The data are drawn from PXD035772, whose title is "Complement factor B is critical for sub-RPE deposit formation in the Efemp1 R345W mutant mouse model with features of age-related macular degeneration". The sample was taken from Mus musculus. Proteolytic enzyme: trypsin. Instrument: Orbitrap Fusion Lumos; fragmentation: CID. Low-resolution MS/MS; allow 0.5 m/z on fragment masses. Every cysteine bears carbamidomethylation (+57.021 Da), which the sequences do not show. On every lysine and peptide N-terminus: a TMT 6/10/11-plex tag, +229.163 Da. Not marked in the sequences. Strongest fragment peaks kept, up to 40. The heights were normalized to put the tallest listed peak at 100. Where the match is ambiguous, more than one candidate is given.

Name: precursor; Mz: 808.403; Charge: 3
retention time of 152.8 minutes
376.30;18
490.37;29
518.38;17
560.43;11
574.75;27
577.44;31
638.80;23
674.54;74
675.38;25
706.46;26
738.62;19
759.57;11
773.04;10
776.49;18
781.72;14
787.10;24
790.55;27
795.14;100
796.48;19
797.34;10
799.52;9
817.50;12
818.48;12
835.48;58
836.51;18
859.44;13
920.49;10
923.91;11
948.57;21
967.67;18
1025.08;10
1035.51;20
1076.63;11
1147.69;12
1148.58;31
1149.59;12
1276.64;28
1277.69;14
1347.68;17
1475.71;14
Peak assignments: 376.30 [y1] | 490.37 [y2] | 518.38 [b7^2] | 560.43 [y3-NH3] | 574.75 [b8^2 or y8^2] | 577.44 [y3] | 638.80 [b9^2 or y9^2] | 674.54 [b10^2] | 706.46 [y4] | 738.62 [b11^2] | 795.14 [b12^2] | 817.50 [y5-H2O] | 818.48 [y5-NH3] | 835.48 [y5] | 836.51 [y5 isotope] | 859.44 [b13^2] | 920.49 [b6] | 923.91 [b14^2] | 948.57 [y6] | 967.67 [b15^2] | 1035.51 [b7] | 1076.63 [y7] | 1147.69 [y8] | 1148.58 [b8] | 1149.59 [b8 isotope] | 1276.64 [b9] | 1277.69 [b9 isotope] | 1347.68 [b10] | 1475.71 [b11]
Call: DMAQMNDLQAQIEESNK
P(correct): 0.99
Lower-ranked matches: nothing close
PTMs: only the fixed ones | Formula: C94[13C]8H169N25[15N]2O36S2 | Monoisotopic mass: 2422.1874 Da | Intensity explained: 80% | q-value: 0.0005 | Protein's organism: Mus musculus